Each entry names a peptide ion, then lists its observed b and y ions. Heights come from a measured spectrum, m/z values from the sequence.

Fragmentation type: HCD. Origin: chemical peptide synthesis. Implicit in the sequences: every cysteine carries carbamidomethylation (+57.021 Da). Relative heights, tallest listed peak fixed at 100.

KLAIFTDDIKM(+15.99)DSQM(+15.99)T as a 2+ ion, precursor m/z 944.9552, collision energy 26
ion 242.186: 20 b2
ion 267.101: 56 y2
ion 313.223: 40 b3
ion 395.159: 17 y3
ion 426.307: 99 b4
ion 482.192: 19 y4
ion 573.376: 54 b5
ion 597.218: 6 y5
ion 674.424: 25 b6
ion 704.363: 3 b12++
ion 744.254: 16 y6
ion 789.451: 37 b7
ion 811.908: 36 b14++
ion 824.366: 3 y14++
ion 872.349: 45 y7
ion 885.426: 76 b15++
ion 904.477: 100 b8
ion 985.433: 38 y8
ion 1017.562: 52 b9
ion 1100.460: 19 y9
ion 1145.656: 19 b10
ion 1215.487: 18 y10
ion 1292.692: 4 b11
ion 1316.534: 25 y11
ion 1407.719: 7 b12
ion 1463.603: 20 y12

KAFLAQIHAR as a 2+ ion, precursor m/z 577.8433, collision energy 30
ion 175.119: 100 y1
ion 200.139: 11 b2
ion 246.156: 5 y2
ion 347.208: 6 b3
ion 383.215: 6 y3
ion 460.292: 8 b4
ion 478.277: 14 y8++
ion 496.299: 6 y4
ion 513.796: 7 y9++
ion 624.358: 19 y5
ion 695.395: 35 y6
ion 808.479: 25 y7
ion 955.547: 23 y8
ion 1026.584: 38 y9

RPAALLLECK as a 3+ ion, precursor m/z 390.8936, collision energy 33
ion 147.113: 25 y1
ion 254.161: 3 b2
ion 255.163: 2 b5++
ion 275.139: 3 y4++
ion 307.143: 79 y2
ion 311.705: 1 b6++
ion 325.198: 15 b3
ion 331.681: 1 y5++
ion 368.247: 38 b7++
ion 396.235: 89 b4
ion 436.186: 26 y3
ion 509.319: 100 b5
ion 549.270: 49 y4
ion 622.404: 22 b6
ion 662.354: 16 y5
ion 775.438: 1 y6

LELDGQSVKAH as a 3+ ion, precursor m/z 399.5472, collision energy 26
ion 156.077: 23 y1
ion 227.114: 8 y2
ion 243.134: 41 b2
ion 271.158: 2 y5++
ion 335.188: 1 y6++
ion 355.209: 11 y3
ion 356.218: 3 b3
ion 363.698: 33 y7++
ion 421.212: 43 y8++
ion 454.277: 8 y4
ion 471.245: 1 b4
ion 477.754: 100 y9++
ion 541.309: 35 y5
ion 542.275: 35 y10++
ion 669.368: 3 y6
ion 726.389: 22 y7
ion 841.416: 24 y8
ion 842.425: 8 b8

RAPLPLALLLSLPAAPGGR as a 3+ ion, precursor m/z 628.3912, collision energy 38
ion 175.119: 13 y1
ion 268.171: 6 b5++
ion 324.713: 11 b6++
ion 360.232: 27 b7++
ion 386.215: 18 y4
ion 416.774: 18 b8++
ion 438.282: 8 b4
ion 457.252: 6 y5
ion 473.316: 7 b9++
ion 625.342: 100 y7
ion 648.419: 9 b6
ion 719.456: 39 b7
ion 738.426: 10 y8
ion 825.458: 24 y9
ion 832.540: 42 b8
ion 938.542: 10 y10
ion 945.624: 15 b9

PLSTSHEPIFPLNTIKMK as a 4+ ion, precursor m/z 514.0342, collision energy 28
ion 147.113: 53 y1
ion 211.144: 68 b2
ion 278.153: 16 y2
ion 312.161: 40 b6++
ion 367.715: 11 y6++
ion 376.682: 67 b7++
ion 406.248: 27 y3
ion 425.209: 41 b8++
ion 434.593: 25 y11+++
ion 472.784: 44 y8++
ion 481.751: 100 b9++
ion 519.332: 19 y4
ion 546.318: 46 y9++
ion 552.304: 16 y14+++
ion 555.285: 88 b10++
ion 620.380: 27 y5
ion 651.386: 44 y11++
ion 660.353: 16 b12++
ion 734.423: 78 y6
ion 944.560: 40 y8
ion 962.494: 37 b9

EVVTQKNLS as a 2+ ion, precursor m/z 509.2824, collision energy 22
ion 106.050: 20 y1
ion 219.134: 15 y2
ion 229.118: 72 b2
ion 295.169: 1 y5++
ion 328.187: 23 b3
ion 333.177: 2 y3
ion 343.198: 1 b6++
ion 345.693: 23 y6++
ion 395.227: 36 y7++
ion 400.219: 15 b7++
ion 429.234: 6 b4
ion 444.761: 3 y8++
ion 456.761: 36 b8++
ion 461.272: 30 y4
ion 589.330: 32 y5
ion 685.388: 8 b6
ion 690.378: 100 y6
ion 789.446: 88 y7
ion 799.431: 32 b7
ion 888.515: 1 y8
ion 912.515: 10 b8

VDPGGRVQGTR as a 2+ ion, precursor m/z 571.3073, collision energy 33
ion 175.119: 1 y1
ion 215.103: 1 b2
ion 333.188: 1 y3
ion 387.222: 1 y7++
ion 415.733: 1 y8++
ion 461.247: 1 y4
ion 464.260: 100 y9++
ion 521.773: 1 y10++
ion 560.315: 1 y5
ion 582.299: 1 b6
ion 967.496: 1 b10